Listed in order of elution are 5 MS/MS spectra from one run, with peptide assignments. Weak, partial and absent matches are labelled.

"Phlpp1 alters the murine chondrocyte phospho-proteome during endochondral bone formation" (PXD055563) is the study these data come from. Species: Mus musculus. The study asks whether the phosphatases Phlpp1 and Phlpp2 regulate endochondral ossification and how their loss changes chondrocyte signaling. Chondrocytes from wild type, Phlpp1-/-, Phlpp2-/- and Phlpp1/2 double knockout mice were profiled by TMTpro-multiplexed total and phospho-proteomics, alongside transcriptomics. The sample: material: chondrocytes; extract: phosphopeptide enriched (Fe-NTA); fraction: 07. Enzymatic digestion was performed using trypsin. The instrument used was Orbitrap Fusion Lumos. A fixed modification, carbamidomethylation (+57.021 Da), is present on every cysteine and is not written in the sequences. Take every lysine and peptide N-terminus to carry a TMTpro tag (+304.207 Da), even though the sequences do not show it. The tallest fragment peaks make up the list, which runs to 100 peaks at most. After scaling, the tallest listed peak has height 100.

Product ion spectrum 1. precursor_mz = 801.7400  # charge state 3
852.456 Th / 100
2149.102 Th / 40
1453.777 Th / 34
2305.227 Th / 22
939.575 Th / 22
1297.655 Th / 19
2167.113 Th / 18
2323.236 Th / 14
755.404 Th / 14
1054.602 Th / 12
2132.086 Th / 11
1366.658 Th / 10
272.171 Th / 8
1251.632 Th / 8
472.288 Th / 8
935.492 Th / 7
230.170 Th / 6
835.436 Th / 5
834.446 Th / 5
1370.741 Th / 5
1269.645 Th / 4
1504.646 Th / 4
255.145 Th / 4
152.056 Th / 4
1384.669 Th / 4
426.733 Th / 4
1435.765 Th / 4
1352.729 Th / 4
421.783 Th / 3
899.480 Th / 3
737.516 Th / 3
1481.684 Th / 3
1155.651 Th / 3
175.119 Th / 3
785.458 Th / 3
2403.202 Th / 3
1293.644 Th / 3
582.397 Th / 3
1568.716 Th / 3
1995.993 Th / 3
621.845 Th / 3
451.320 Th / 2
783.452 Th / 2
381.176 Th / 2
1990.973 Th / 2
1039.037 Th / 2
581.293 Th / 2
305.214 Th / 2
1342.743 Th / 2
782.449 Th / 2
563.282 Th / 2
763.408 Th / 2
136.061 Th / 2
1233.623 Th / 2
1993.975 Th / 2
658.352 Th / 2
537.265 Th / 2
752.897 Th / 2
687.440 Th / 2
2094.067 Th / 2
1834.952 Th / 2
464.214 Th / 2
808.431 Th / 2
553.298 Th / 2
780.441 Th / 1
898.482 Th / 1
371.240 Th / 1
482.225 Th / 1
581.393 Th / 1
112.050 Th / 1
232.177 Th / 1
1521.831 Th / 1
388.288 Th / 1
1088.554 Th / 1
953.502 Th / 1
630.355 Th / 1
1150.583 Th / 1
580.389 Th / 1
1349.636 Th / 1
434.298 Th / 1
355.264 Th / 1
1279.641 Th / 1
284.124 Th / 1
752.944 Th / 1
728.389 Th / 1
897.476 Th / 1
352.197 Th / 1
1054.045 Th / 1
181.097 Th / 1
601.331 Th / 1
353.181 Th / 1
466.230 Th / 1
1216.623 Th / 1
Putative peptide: KS[+79.9663]N[+0.9840]DTSQTPPGETVPR [90%]
Ion assignments:
852.456	y8
1453.777	b8-H3PO4
755.404	y7
1366.658	y13-H2O
272.171	y2
1251.632	y12-H2O
472.288	y4
935.492	y9-H2O
835.436	y8-NH3
834.446	y8-H2O
1269.645	y12
255.145	y2-NH3
1384.669	y13
426.733	y8 2+
1352.729	b7-H3PO4
737.516	b1
1481.684	y14-H2O
175.119	y1
2403.202	parent
1568.716	y15-H3PO4
381.176	int PPGE
581.293	int PPGETV
305.214	cleaved tag
658.352	y6
371.240	y3
482.225	int PPGET
953.502	y9
1150.583	y11-H2O
284.124	int PGE
601.331	y5
353.181	int TPPG

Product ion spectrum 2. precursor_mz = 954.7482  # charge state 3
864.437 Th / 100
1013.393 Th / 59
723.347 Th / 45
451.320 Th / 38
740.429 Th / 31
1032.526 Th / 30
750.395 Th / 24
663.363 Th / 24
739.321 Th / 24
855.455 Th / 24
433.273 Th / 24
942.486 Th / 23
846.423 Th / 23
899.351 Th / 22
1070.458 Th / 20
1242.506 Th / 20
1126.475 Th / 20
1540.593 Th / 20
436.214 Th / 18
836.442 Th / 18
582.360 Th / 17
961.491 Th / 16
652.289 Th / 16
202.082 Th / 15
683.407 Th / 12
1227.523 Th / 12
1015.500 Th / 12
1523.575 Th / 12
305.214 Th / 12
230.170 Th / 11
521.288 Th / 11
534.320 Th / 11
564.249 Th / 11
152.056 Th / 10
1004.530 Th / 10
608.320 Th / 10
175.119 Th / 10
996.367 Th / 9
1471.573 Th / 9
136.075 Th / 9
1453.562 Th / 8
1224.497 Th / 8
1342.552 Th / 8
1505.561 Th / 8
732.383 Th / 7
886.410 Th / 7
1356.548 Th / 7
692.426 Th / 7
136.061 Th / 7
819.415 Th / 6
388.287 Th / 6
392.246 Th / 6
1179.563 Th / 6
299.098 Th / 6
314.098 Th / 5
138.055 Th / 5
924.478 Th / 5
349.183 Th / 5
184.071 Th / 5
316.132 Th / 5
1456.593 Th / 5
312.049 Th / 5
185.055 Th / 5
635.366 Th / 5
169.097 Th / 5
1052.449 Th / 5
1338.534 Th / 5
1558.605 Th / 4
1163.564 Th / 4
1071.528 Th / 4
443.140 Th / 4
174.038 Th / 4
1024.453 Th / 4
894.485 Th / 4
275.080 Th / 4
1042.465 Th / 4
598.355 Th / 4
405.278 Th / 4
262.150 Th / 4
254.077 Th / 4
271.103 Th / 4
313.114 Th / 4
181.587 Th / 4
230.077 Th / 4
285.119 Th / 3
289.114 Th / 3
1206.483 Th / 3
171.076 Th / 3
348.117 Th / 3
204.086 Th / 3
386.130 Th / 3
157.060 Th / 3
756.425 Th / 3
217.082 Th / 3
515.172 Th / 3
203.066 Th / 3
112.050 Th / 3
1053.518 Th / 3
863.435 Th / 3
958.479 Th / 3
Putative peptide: QTESNPAM[+15.9949]S[+79.9663]NSDEESN[+0.9840]GTMK [90%]
Ion assignments:
864.437	b5
451.320	y1
740.429	y4
1032.526	b7
750.395	b4
663.363	b3
855.455	y5
433.273	b1
942.486	y6
846.423	b5-H2O
836.442	a5
582.360	y2
961.491	b6
683.407	y3
1015.500	b7-NH3
305.214	cleaved tag
534.320	b2
1004.530	a7
732.383	b4-H2O
1179.563	b8
924.478	y6-H2O
316.132	int PAM[+15.9949]
635.366	a3
1071.528	y7
405.278	a1
1206.483	y19-H2O 2+
1053.518	y7-H2O

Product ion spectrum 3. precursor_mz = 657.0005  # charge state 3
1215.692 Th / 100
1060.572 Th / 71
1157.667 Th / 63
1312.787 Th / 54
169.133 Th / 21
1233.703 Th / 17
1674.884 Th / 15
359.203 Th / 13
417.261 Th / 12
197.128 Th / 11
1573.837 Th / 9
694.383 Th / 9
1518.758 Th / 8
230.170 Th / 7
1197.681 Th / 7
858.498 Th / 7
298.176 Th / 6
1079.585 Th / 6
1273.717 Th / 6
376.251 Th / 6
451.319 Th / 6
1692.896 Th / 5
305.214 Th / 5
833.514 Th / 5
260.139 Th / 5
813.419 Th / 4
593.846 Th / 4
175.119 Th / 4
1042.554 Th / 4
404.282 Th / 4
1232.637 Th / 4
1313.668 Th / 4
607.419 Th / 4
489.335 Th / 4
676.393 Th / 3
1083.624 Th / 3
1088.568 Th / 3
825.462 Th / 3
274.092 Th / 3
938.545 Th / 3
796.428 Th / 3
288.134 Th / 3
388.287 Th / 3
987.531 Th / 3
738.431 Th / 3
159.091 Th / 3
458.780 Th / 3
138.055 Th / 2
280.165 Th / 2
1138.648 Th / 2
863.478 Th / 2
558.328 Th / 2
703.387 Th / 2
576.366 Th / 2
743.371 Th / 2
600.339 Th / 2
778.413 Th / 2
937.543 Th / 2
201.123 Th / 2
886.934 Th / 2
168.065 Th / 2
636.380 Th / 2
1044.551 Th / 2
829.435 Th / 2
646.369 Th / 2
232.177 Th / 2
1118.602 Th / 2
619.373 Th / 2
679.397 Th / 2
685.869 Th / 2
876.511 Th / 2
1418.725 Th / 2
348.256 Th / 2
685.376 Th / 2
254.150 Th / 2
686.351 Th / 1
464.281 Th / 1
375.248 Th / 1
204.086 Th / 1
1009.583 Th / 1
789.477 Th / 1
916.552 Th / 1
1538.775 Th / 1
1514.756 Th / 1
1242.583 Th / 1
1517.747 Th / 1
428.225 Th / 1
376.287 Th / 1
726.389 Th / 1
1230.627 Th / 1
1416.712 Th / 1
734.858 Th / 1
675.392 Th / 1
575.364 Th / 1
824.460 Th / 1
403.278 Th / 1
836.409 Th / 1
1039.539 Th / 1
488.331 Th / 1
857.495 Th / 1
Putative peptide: VSGLAGSIY[+79.9663]REFER with an M+1 precursor [45%]; VSGLAGS[+79.9663]IYREFER with an M+1 precursor [5%]
The doubt is over which residue is modified.
Ion assignments, assuming the first:
858.498	b7-H2O
305.214	cleaved tag
175.119	y1
404.282	b1
876.511	b7
686.351	b10-NH3 2+
789.477	b6
376.287	a1

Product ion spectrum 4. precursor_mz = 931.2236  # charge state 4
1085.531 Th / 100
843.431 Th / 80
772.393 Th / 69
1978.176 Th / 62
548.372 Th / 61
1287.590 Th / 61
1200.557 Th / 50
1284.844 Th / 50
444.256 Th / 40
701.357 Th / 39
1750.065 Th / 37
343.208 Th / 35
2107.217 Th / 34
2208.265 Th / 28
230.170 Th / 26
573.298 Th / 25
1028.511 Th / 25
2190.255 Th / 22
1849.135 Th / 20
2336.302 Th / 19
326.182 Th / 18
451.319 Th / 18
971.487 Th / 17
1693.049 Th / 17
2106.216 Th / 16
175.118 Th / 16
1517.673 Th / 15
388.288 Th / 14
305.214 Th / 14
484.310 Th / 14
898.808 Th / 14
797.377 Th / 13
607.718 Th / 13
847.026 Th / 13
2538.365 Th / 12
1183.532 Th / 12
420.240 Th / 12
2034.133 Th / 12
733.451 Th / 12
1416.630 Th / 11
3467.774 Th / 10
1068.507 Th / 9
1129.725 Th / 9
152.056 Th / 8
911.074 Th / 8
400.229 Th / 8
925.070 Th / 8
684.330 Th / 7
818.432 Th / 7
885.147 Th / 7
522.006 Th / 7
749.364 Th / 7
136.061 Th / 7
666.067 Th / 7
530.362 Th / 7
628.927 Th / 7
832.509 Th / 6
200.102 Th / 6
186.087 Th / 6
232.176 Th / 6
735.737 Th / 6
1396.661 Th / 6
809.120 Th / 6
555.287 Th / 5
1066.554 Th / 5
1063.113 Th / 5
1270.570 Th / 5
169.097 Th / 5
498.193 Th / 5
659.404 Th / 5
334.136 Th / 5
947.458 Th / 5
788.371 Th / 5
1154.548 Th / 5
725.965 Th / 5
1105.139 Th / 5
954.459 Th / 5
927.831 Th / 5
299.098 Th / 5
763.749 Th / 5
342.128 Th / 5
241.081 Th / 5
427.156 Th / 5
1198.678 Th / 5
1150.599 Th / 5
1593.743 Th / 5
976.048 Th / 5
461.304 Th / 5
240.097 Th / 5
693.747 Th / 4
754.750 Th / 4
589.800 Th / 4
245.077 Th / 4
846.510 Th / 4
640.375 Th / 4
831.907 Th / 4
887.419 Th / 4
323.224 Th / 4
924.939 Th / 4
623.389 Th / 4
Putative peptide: DKKPSLEGVEET[+79.9663]ESN[+0.9840]GGQAAQETPAR [85%]
Ion assignments:
1085.531	y11
843.431	y8
772.393	y7
1978.176	b10-H2O
1287.590	y13
1200.557	y12
1284.844	b3
444.256	y4
701.357	y6
1750.065	b8-H2O
343.208	y3
2107.217	b11-H2O
2208.265	b12-H3PO4
573.298	y5
1028.511	y10
1849.135	b9-H2O
326.182	y3-NH3
971.487	y9
1693.049	b7-H2O
175.118	y1
305.214	cleaved tag
847.026	b7-H2O 2+
1183.532	y12-NH3
420.240	b1
1416.630	y14
1068.507	y11-NH3
925.070	b9-H2O 2+
684.330	y6-NH3
666.067	b10 3+
530.362	int KP
200.102	int QA
186.087	int GQ
555.287	y5-H2O
1063.113	b11 2+
1270.570	y13-NH3
169.097	int PA
725.965	b5-H2O 2+
954.459	y9-NH3
461.304	b4 3+

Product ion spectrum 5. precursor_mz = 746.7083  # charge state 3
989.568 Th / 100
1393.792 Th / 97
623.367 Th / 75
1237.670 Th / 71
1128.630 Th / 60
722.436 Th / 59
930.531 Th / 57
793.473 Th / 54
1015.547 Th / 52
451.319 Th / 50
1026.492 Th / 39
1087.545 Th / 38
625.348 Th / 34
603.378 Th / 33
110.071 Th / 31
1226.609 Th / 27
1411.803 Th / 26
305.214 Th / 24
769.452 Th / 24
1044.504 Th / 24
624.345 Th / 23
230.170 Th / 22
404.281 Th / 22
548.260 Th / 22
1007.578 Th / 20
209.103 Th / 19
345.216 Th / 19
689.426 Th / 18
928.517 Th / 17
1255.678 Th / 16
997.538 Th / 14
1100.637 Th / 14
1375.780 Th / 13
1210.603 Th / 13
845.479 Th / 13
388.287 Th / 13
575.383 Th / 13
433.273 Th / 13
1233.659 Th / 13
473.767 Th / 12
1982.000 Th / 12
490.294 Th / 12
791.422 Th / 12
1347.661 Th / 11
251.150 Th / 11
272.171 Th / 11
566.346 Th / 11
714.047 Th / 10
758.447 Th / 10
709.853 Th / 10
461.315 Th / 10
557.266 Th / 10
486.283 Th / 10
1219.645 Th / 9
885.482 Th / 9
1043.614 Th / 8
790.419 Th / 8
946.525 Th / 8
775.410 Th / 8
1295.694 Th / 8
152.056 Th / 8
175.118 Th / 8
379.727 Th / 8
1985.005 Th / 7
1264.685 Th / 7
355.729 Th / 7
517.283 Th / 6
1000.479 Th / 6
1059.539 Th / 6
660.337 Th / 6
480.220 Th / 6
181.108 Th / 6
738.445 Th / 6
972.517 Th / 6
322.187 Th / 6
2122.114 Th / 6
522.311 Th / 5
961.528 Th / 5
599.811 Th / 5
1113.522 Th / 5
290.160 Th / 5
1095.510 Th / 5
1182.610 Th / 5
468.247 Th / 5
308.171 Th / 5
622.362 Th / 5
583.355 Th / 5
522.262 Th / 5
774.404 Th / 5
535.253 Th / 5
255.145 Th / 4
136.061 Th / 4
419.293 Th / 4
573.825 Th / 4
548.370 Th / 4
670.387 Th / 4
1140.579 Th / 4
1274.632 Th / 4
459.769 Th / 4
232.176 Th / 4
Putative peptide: VPAS[+79.9663]PQSQSSSQSPLTPR [90%]
Ion assignments:
305.214	cleaved tag
404.281	b1
272.171	y2
714.047	parent-H3PO4 3+
885.482	y8
175.118	y1
1059.539	y10
738.445	b5-H3PO4
972.517	y9
583.355	y5
255.145	y2-NH3
670.387	y6
1274.632	y12